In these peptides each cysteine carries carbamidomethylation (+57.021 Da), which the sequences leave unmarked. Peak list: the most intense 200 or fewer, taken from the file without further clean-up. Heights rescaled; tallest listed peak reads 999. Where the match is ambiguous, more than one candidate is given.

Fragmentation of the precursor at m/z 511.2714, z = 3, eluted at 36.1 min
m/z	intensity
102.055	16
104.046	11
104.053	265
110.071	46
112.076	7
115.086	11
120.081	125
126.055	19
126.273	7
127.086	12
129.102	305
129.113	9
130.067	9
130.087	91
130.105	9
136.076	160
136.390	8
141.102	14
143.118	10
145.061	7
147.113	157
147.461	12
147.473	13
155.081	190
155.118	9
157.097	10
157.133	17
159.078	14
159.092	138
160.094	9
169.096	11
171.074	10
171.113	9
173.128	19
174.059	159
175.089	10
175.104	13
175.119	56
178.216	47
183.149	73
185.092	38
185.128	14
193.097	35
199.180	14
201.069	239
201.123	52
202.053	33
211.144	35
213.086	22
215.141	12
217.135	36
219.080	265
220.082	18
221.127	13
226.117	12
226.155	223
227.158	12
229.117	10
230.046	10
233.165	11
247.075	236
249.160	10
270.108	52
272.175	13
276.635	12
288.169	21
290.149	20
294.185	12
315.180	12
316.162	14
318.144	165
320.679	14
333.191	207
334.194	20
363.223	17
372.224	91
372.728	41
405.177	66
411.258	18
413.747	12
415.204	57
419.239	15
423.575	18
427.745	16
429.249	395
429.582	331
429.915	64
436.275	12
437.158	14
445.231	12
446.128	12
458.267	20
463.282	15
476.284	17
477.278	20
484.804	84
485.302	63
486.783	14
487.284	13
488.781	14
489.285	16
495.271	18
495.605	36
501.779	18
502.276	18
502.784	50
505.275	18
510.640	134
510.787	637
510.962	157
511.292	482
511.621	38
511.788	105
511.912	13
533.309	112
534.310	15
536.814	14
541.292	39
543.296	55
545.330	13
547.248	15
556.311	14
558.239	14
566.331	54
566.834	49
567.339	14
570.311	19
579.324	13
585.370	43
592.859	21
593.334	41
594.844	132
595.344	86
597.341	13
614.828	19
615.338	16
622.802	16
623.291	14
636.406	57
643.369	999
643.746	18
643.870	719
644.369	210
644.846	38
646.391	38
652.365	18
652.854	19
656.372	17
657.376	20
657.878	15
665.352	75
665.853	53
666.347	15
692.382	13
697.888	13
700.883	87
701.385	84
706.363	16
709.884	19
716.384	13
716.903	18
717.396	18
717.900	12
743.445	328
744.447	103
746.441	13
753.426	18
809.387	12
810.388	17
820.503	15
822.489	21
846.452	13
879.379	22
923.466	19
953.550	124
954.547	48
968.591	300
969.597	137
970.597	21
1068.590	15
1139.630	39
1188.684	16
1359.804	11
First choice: MDPGYPKPITVWK (confident)
Formula: C73H110N16O18S
Calculated monoisotopic mass: 1530.7905 Da
Precursor mass error: +1.2 ppm
Bonds covered: 11 of 12
Precursor neutral mass: 1530.792 Da
Specificity: one end was not made by the enzyme
Marked peaks: 104.053 immonium M | 127.086 internal PG-CO | 129.102 y1-H2O | 130.087 y1-NH3 | 136.076 immonium Y | 147.113 y1 | 155.081 internal PG | 159.092 immonium W | 160.094 immonium W isotope | 173.128 internal TV-CO | 183.149 internal PI-CO | 185.092 internal DP-CO | 201.123 internal TV | 211.144 internal PI | 213.086 internal DP | 215.141 internal IT | 219.080 a2 | 220.082 a2 isotope | 226.155 internal PK | 227.158 internal PK isotope | 247.075 b2 | 270.108 internal DPG | 315.180 y2-H2O | 316.162 y2-NH3 | 318.144 internal PGY | 333.191 y2 | 334.194 y2 isotope | 363.223 y6-H2O(2+) | 372.224 y6(2+) | 372.728 y6(2+) isotope | 411.258 internal PITV | 415.204 internal PGYP | 429.249 y11(3+) | 429.582 y11(3+) isotope | 429.915 y11(3+) 2nd isotope | 436.275 y7(2+) | 476.284 y8-NH3(2+) | 484.804 y8(2+) | 485.302 y8(2+) isotope | 533.309 y4 | 534.310 y4 isotope | 543.296 internal PGYPK | 566.331 y9(2+) | 566.834 y9(2+) isotope | 567.339 y9(2+) 2nd isotope | 594.844 y10(2+) | 595.344 y10(2+) isotope | 597.341 internal PITVW | 636.406 internal PKPITV | 643.369 y11(2+) | 643.870 y11(2+) isotope | 644.369 y11(2+) 2nd isotope | 646.391 y5 | 700.883 y12(2+) | 701.385 y12(2+) isotope | 743.445 y6 | 744.447 y6 isotope | 968.591 y8 | 969.597 y8 isotope | 970.597 y8 2nd isotope | 1188.684 y10

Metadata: Sample details: run type: standard; material: synthetic tryptic peptide pool. The peptide ions were fragmented by HCD; the mass spectrometer was Orbitrap Fusion ETD. No biological sample was used; the peptides were synthesised.